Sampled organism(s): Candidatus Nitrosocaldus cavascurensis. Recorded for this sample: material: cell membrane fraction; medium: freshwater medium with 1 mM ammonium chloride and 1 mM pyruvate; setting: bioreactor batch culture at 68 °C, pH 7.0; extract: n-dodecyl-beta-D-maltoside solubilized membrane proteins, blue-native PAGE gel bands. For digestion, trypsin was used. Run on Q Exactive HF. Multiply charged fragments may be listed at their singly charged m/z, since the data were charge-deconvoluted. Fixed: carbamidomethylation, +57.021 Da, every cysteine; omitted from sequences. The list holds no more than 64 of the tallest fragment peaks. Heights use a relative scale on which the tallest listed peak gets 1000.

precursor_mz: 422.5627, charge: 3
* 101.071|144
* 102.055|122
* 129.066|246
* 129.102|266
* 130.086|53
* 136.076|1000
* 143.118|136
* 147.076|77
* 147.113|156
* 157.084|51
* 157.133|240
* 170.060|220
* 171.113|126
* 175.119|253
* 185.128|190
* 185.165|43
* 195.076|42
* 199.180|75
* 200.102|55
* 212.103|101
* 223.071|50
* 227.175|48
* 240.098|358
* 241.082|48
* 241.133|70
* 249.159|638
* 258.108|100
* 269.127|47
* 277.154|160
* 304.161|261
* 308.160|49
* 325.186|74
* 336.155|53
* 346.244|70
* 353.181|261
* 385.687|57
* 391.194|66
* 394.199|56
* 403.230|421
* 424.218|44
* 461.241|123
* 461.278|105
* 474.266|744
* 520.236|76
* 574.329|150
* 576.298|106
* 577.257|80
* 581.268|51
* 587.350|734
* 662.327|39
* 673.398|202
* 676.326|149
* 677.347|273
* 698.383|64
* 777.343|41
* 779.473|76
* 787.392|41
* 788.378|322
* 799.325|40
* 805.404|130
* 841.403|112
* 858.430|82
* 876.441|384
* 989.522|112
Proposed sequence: YILAQTDDAKK - high, 99%
Molecular formula: C56H92N14O19
Theoretical neutral mass: 1264.6663 Da
Mass error: -0.0 ppm
Explained intensity: 38%
Organism: Candidatus Nitrosocaldus
Matched peaks:
imm Q 101.07
y1-H2O 129.10
y1-NH3 130.09
imm Y 136.08
y1 147.11
a2 249.16
b2 277.15
y3 346.24
y7-H2O++ 394.20
b4 461.28
y5 576.30
y6 677.35
b7-H2O 787.39
b7-NH3 788.38
b7 805.40
y8-H2O 858.43
y8 876.44
y9 989.52